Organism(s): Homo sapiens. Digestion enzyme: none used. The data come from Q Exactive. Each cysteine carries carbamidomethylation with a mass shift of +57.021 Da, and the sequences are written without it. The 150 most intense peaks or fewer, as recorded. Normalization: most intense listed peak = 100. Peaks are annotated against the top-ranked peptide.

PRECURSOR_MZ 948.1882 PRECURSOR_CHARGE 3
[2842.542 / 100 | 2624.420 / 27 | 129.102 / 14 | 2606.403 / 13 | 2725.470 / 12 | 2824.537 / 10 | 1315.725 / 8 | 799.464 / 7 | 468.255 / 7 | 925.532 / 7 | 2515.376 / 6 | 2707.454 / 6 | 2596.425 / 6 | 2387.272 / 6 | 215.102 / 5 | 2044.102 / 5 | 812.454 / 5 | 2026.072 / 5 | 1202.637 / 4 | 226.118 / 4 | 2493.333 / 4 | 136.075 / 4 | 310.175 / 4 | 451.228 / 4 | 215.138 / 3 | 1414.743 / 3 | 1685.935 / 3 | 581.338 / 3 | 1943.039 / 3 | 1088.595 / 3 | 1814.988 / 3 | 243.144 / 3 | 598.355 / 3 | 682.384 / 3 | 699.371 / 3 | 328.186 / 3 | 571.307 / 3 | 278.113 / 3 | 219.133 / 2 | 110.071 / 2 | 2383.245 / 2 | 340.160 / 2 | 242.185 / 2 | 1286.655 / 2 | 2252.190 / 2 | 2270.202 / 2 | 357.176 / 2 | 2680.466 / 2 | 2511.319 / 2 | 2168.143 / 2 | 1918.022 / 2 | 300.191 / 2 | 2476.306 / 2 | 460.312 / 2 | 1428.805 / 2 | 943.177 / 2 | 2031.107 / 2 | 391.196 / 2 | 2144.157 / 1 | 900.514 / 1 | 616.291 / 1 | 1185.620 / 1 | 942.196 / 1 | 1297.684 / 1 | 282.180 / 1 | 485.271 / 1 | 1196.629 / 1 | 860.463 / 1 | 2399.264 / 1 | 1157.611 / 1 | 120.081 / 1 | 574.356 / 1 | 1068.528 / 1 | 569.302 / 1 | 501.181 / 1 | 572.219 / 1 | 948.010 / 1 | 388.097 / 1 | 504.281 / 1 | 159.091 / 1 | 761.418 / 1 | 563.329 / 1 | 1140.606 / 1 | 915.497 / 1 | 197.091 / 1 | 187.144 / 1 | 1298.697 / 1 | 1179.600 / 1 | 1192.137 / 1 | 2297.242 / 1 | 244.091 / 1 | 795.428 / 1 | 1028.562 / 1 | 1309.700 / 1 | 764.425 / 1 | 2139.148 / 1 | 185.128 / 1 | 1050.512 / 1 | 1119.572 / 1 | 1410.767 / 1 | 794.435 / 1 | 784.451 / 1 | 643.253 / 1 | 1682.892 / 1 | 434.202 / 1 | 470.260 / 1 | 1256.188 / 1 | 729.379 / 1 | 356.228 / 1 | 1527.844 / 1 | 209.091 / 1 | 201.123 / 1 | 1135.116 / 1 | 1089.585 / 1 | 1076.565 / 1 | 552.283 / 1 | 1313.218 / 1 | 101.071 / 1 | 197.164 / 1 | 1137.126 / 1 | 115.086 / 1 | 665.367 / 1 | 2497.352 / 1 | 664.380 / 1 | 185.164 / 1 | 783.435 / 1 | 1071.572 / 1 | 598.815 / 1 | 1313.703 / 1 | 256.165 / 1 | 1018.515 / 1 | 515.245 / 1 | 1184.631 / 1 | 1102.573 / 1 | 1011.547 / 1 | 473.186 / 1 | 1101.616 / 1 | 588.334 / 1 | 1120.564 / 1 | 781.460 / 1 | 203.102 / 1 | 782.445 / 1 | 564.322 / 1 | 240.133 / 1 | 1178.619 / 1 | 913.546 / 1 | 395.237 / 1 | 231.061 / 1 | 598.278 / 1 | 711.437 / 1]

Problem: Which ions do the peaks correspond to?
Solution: 219.133 y2, 460.312 y4, 574.356 y5, 799.464 y7, 900.514 y8, 1028.562 y9, 1157.611 y10, 1286.655 y11, 1414.743 y12, 1527.844 y13, 764.425 y13^2, 1918.022 y16, 2031.107 y17, 2387.272 y20, 2515.376 y21, 215.102 b2, 328.186 b3, 571.307 b5, 699.371 b6, 812.454 b7, 925.532 b8, 1088.595 b9, 1202.637 b10, 1315.725 b11, 1428.805 b12, 1685.935 b14, 1814.988 b15, 1943.039 b16, 2044.102 b17, 2383.245 b20, 2511.319 b21, 2624.420 b22, 2725.470 b23, 201.123 y2-18, 781.460 y7-18, 782.445 y7-17, 1011.547 y9-17, 2497.352 y21-18, 197.091 b2-18, 310.175 b3-18, 794.435 b7-18, 795.428 b7-17, 1071.572 b9-17, 1184.631 b10-18, 1185.620 b10-17, 2026.072 b17-18, 2252.190 b19-17, 2493.333 b21-18, 2606.403 b22-18, 2707.454 b23-18, 300.191 a3, 784.451 a7, 2596.425 a22, 2842.542 parent, 187.144 int TL-28, 215.138 int TL, 226.118 int PQ, 242.185 int LK, 243.144 int NK, 244.091 int DQ, 278.113 int YN, 340.160 int PQN, 356.228 int NKI, 357.176 int DQL, 391.196 int IYN, 468.255 int PQNK, 470.260 int DQLI, 485.271 int LKDQ, 504.281 int LIYN, 515.245 int KEEQ, 581.338 int PQNKI, 682.384 int PQNKIT, 101.071 imm Q, 136.075 imm Y

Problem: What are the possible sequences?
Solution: (+42.01)-ATLKDQLIYNLLKEEQTPQNKITV, confident